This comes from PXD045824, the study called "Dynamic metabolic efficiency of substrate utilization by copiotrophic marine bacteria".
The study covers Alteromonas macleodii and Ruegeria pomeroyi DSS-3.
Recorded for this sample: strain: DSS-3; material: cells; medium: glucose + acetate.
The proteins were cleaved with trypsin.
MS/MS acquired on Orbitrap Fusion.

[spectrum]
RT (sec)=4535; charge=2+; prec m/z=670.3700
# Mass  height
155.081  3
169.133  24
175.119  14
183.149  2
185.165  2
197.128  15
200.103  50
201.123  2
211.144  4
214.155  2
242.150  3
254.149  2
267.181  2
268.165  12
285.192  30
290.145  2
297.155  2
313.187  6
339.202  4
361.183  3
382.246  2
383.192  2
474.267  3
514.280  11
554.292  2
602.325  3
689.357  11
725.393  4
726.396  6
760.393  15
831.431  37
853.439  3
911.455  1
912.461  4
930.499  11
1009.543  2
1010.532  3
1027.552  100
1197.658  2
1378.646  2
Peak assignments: {"y1": 175.119, "y2": 290.145, "y3": 361.183, "y4": 474.267, "y5": 602.325, "y6": 689.357, "y7": 760.393, "y8": 831.431, "y9": 930.499, "y10": 1027.552, "y10^2": 514.280, "y12": 1197.658, "b3": 200.103, "b4": 313.187, "y10-H2O": 1009.543, "y10-NH3": 1010.532, "a4": 285.192, "PV-CO internal": 169.133, "LP-CO internal": 183.149, "PV internal": 197.128, "LP internal": 211.144, "QL-CO internal": 214.155, "QL internal": 242.150, "GLP internal": 268.165, "AGLP internal": 339.202, "PVAASQ internal": 554.292}
Assignment: AAGLPVAASQLADR
Probability correct: 0.99
Runners-up: none found
Modified residues: none | Monoisotopic mass: 1338.7256 Da | Share of listed intensity explained: 91% | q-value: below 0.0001 | Source protein: D-alanine--D-alanine ligase (ddl, Q5LU57) | Protein positions: 112-125 | Taxon: Ruegeria pomeroyi